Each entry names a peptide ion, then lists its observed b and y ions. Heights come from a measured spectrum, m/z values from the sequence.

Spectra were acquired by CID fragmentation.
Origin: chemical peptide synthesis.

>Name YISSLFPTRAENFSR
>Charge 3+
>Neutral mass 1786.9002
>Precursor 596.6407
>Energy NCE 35
<612.810, 1.00> <y10(2+)>; <277.155, 0.57> <b2>; <712.868, 0.52> <y12(2+)>; <539.275, 0.48> <y9(2+)>; <669.352, 0.35> <y11(2+)>
<564.303, 0.23> <b5>; <812.926, 0.13> <y14(2+)>; <711.371, 0.09> <b6>; <364.187, 0.07> <b3>; <451.219, 0.04> <b4>
<568.809, 0.03> <b10(2+)>; <523.262, 0.03> <y4>; <490.749, 0.02> <y8(2+)>; <763.886, 0.02> <b13(2+)>; <633.330, 0.02> <b11(2+)>
<533.290, 0.02> <b9(2+)>; <652.305, 0.02> <y5>; <723.342, 0.02> <y6>; <808.424, 0.01> <b7>; <409.219, 0.01> <y3>
<807.402, 0.01> <b14(2+)>; <205.113, 0.01> <y3(2+)>; <262.135, 0.01> <y4(2+)>; <262.151, 0.01> <y2>; <362.175, 0.01> <y6(2+)>
<909.472, 0.01> <b8>; <690.351, 0.01> <b12(2+)>; <879.443, 0.01> <y7>; <175.119, 0.01> <y1>; <980.491, 0.01> <y8>
<1136.610, 0.01> <b10>; <1065.573, 0.01> <b9>; <1337.696, 0.01> <y11>
END

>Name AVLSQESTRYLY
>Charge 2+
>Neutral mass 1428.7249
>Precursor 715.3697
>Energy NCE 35
<624.833, 1.00> <b11(2+)>; <568.291, 0.75> <b10(2+)>; <1135.574, 0.38> <b10>; <972.511, 0.28> <b9>; <486.759, 0.27> <b9(2+)>
<295.165, 0.07> <y2>; <458.229, 0.06> <y3>; <1248.658, 0.05> <b11>; <630.317, 0.04> <y10(2+)>; <614.330, 0.03> <y4>
<802.409, 0.03> <y6>; <1146.543, 0.03> <y9>; <628.330, 0.02> <b6>; <931.452, 0.02> <y7>; <284.197, 0.01> <b3>
<499.287, 0.01> <b5>; <1059.510, 0.01> <y8>; <816.410, 0.01> <b8>; <530.259, 0.01> <y8(2+)>; <1259.627, 0.01> <y10>
<371.229, 0.01> <b4>; <573.775, 0.01> <y9(2+)>; <679.851, 0.01> <y11(2+)>; <401.708, 0.01> <y6(2+)>; <466.230, 0.01> <y7(2+)>
<715.362, 0.01> <b7>; <715.377, 0.01> <y5>
END

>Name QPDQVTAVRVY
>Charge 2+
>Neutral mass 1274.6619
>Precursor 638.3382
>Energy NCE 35
<437.251, 1.00> <y3>; <708.404, 0.96> <y6>; <547.801, 0.49> <b10(2+)>; <607.356, 0.36> <y5>; <536.319, 0.35> <y4>
<807.472, 0.16> <y7>; <281.150, 0.11> <y2>; <1094.595, 0.09> <b10>; <341.146, 0.05> <b3>; <839.426, 0.04> <b8>
<1050.558, 0.04> <y9>; <525.783, 0.04> <y9(2+)>; <574.309, 0.04> <y10(2+)>; <182.081, 0.03> <y1>; <568.273, 0.03> <b5>
<935.531, 0.03> <y8>; <226.119, 0.02> <b2>; <669.320, 0.02> <b6>; <468.269, 0.02> <y8(2+)>; <740.357, 0.02> <b7>
<469.204, 0.02> <b4>; <498.267, 0.01> <b9(2+)>; <995.527, 0.01> <b9>; <1147.611, 0.01> <y10>; <304.182, 0.01> <y5(2+)>
<404.240, 0.01> <y7(2+)>
END

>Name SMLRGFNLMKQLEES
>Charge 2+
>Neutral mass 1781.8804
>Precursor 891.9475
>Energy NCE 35
<1050.522, 1.00> <b9>; <1178.617, 0.59> <b10>; <839.426, 0.40> <b14(2+)>; <919.482, 0.36> <b8>; <774.905, 0.30> <b13(2+)>
<710.384, 0.26> <b12(2+)>; <806.398, 0.24> <b7>; <864.413, 0.23> <y7>; <733.373, 0.20> <y6>; <692.355, 0.16> <b6>
<1306.676, 0.15> <b11>; <653.842, 0.14> <b11(2+)>; <488.265, 0.10> <b4>; <782.911, 0.08> <y13(2+)>; <848.431, 0.07> <y14(2+)>
<605.278, 0.06> <y5>; <977.497, 0.04> <y8>; <1419.760, 0.04> <b12>; <726.369, 0.03> <y12(2+)>; <1295.630, 0.03> <y11>
<1091.540, 0.03> <y9>; <489.252, 0.03> <y8(2+)>; <545.286, 0.03> <b5>; <460.245, 0.02> <b8(2+)>; <589.812, 0.02> <b10(2+)>
<477.219, 0.02> <y4>; <546.274, 0.01> <y9(2+)>; <364.135, 0.01> <y3>; <1548.802, 0.01> <b13>; <1238.609, 0.01> <y10>
<525.765, 0.01> <b9(2+)>; <1451.731, 0.01> <y12>; <648.319, 0.01> <y11(2+)>; <332.164, 0.01> <b3>; <1564.815, 0.01> <y13>
<403.703, 0.01> <b7(2+)>; <1677.845, 0.01> <b14>
END

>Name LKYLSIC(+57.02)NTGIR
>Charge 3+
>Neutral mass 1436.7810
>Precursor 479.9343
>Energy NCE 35
<460.735, 1.00> <y8(2+)>; <345.224, 0.87> <y3>; <560.315, 0.83> <y5>; <518.334, 0.82> <b4>; <360.677, 0.79> <y6(2+)>
<598.808, 0.67> <y10(2+)>; <720.346, 0.66> <y6>; <439.744, 0.46> <b7(2+)>; <718.450, 0.41> <b6>; <605.366, 0.31> <b5>
<446.272, 0.30> <y4>; <417.219, 0.29> <y7(2+)>; <242.186, 0.27> <b2>; <547.289, 0.25> <b9(2+)>; <359.729, 0.18> <b6(2+)>
<662.856, 0.12> <y11(2+)>; <173.116, 0.09> <y3(2+)>; <405.250, 0.09> <b3>; <496.765, 0.08> <b8(2+)>; <517.277, 0.07> <y9(2+)>
<878.480, 0.07> <b7>; <175.119, 0.06> <y1>; <288.203, 0.05> <y2>; <280.661, 0.05> <y5(2+)>; <920.462, 0.04> <y8>
<223.640, 0.03> <y4(2+)>; <632.342, 0.03> <b11(2+)>; <992.523, 0.02> <b8>; <303.186, 0.02> <b5(2+)>; <833.430, 0.02> <y7>
<575.800, 0.01> <b10(2+)>; <1150.593, 0.01> <b10>; <259.670, 0.01> <b4(2+)>; <203.128, 0.01> <b3(2+)>; <1093.571, 0.01> <b9>
<1033.546, 0.01> <y9>
END

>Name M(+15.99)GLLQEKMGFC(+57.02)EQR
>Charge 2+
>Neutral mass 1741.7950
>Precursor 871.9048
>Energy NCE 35
<796.341, 1.00> <y6>; <927.381, 0.91> <y7>; <1055.476, 0.63> <y8>; <1184.519, 0.54> <y9>; <592.251, 0.40> <y4>
<1312.577, 0.38> <y10>; <713.334, 0.21> <y11(2+)>; <947.469, 0.20> <b8>; <303.178, 0.19> <y2>; <739.319, 0.18> <y5>
<769.876, 0.17> <y12(2+)>; <318.148, 0.17> <b3>; <798.387, 0.16> <y13(2+)>; <1425.661, 0.16> <y11>; <816.428, 0.15> <b7>
<688.333, 0.14> <b6>; <1440.632, 0.12> <b12>; <1151.559, 0.12> <b10>; <656.792, 0.10> <y10(2+)>; <432.220, 0.09> <y3>
<431.232, 0.09> <b4>; <559.291, 0.07> <b5>; <1568.691, 0.06> <b13>; <1004.490, 0.04> <b9>; <1311.589, 0.03> <b11>
<784.849, 0.03> <b13(2+)>; <576.283, 0.02> <b10(2+)>; <528.242, 0.02> <y8(2+)>; <474.238, 0.02> <b8(2+)>; <1595.767, 0.01> <y13>
END

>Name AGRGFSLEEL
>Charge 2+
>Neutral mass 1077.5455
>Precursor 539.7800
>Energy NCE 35
<474.233, 1.00> <b9(2+)>; <818.416, 0.44> <b8>; <689.373, 0.24> <b7>; <947.458, 0.13> <b9>; <409.711, 0.10> <b8(2+)>
<489.257, 0.09> <b5>; <261.145, 0.06> <y2>; <576.289, 0.05> <b6>; <390.187, 0.04> <y3>; <590.303, 0.03> <y5>
<503.271, 0.02> <y4>; <475.751, 0.02> <y8(2+)>; <285.167, 0.01> <b3>; <504.261, 0.01> <y9(2+)>; <345.190, 0.01> <b7(2+)>
<794.393, 0.01> <y7>; <342.188, 0.01> <b4>; <737.372, 0.01> <y6>; <245.132, 0.01> <b5(2+)>; <950.494, 0.01> <y8>
<1007.516, 0.01> <y9>
END